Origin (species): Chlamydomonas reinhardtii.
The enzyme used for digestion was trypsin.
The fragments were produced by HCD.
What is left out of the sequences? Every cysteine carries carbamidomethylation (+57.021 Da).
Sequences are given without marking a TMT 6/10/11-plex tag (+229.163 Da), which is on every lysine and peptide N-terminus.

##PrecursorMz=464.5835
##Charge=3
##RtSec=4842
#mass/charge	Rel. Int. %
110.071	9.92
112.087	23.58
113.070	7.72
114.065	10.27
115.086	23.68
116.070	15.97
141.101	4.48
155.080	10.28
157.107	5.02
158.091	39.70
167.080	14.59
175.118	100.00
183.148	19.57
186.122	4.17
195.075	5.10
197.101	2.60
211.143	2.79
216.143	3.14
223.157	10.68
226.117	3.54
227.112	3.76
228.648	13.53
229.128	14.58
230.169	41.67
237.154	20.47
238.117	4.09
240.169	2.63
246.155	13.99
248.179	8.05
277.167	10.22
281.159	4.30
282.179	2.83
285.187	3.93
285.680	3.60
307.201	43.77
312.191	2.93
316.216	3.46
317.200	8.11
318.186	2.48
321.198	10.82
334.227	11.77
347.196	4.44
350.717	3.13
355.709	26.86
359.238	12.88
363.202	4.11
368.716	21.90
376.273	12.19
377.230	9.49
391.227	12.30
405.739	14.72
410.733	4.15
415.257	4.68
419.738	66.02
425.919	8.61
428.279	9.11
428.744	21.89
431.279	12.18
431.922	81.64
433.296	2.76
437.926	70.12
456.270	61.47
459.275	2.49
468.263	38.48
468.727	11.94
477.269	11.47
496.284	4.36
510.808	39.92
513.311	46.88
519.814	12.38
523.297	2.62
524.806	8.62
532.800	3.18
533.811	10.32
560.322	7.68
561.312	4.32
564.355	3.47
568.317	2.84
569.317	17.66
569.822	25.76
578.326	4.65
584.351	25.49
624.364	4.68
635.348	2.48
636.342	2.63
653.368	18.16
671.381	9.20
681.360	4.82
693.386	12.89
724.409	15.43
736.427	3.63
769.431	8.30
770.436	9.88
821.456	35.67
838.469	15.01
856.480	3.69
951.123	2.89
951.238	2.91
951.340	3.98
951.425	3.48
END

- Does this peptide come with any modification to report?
  Yep: phosphorylation on S5.

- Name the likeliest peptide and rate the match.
  SRPAS[Phospho]AGPIAR
Confidence in the match: 99%

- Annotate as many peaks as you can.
  112.087,R-NH3 immonium
155.080,internal-GP
157.107,y1-H2O
158.091,y1-NH3
175.118,y1
183.148,internal-PI-CO
211.143,internal-PI
226.117,internal-AGP
228.648,y4^2+
229.128,y2-NH3
230.169,intact tag
237.154,b2^2+
246.155,y2
277.167,b3-NH3^2+
282.179,internal-PIA
285.680,b3^2+
312.191,b4-H2O^2+
317.200,b1
321.198,b4^2+
355.709,b5-H3PO4^2+
359.238,y3
391.227,b6-H3PO4^2+
419.738,b7-H3PO4^2+
431.922,parent-H3PO4^3+
456.270,b2-NH3
468.263,b8-H3PO4^2+
468.727,b7^2+
496.284,y5-NH3
513.311,y5
524.806,b9-H3PO4^2+
560.322,b10-H3PO4^2+
584.351,y6
624.364,b4-NH3
653.368,y7-H3PO4
724.409,y8-H3PO4
821.456,y9-H3PO4
838.469,b7-H3PO4

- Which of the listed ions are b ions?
  b1, b2, b3, b4 and b7.